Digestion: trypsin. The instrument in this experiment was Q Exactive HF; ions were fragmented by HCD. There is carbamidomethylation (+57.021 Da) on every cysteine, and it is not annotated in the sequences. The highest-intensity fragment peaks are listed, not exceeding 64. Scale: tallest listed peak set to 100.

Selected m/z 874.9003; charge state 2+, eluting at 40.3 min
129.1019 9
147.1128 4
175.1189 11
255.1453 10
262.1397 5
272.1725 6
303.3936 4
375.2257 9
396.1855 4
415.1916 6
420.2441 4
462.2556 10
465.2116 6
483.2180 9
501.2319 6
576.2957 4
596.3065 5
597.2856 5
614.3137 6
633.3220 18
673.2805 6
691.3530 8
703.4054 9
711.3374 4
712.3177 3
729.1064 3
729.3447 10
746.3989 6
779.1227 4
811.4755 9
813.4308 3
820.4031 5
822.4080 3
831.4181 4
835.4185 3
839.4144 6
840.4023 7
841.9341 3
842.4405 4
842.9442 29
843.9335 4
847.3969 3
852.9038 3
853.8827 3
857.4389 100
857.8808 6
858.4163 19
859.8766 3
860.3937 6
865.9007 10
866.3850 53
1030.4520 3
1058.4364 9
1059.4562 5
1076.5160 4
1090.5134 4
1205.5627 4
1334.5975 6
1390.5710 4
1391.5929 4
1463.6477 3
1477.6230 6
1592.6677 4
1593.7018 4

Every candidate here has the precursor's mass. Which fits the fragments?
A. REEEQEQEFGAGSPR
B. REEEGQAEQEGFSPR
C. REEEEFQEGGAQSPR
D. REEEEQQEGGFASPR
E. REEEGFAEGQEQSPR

Answer: D, REEEEQQEGGFASPR. The b and y ion matches total 12 for A, 10 for B, 11 for C, 14 for D and 10 for E.

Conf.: 99%
Assigned peaks: 866.39 precursor-17^2+ | 175.12 y1 | 865.90 precursor-18^2+ | 255.15 y2-17 | 1058.44 b8 | 691.35 y7 | 415.19 b3 | 1477.62 b13 | 272.17 y2 | 673.28 b5 | 1334.60 y12 | 820.40 y8 | 1076.52 y10 | 1205.56 y11 | 1390.57 b12 | 1592.67 y14 | 1463.65 y13 | 1030.45 a8